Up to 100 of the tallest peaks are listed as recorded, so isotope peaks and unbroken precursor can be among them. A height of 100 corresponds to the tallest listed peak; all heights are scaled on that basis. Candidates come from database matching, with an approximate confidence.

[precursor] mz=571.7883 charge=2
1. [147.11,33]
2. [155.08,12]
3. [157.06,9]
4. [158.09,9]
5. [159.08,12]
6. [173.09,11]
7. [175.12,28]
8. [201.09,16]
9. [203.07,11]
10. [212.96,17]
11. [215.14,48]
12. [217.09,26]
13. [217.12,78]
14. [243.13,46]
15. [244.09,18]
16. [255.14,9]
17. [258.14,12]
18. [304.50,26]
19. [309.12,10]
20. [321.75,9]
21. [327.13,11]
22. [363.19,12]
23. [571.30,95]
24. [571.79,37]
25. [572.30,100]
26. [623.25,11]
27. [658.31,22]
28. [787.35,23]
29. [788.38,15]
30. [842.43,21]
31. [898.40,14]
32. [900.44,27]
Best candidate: LEIEASHSEK (very high, 99%)
Modifications: none; Calculated mass: 1141.5615 Da; Matched intensity: 31%; Source protein: Microtubule-associated tumor suppressor 1 (MTUS1, Q9ULD2); Species: Homo sapiens; Residues the ladder does not order: L1-E2, A5-H7, S8-E9
What each peak is: 147.11 -> y1; 215.14 -> a2; 243.13 -> b2; 258.14 -> y2-H2O; 363.19 -> y3; 571.79 -> p 2+; 658.31 -> y6; 787.35 -> y7; 900.44 -> y8

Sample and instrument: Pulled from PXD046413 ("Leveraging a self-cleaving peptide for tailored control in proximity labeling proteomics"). The sample was sourced from Homo sapiens. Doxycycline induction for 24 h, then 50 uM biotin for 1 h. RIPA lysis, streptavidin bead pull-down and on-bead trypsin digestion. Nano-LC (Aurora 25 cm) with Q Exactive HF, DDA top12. The peptides come from proteins digested with trypsin. Data acquired on Q Exactive HF. Multiply charged fragments may be listed at their singly charged m/z, since the data were charge-deconvoluted.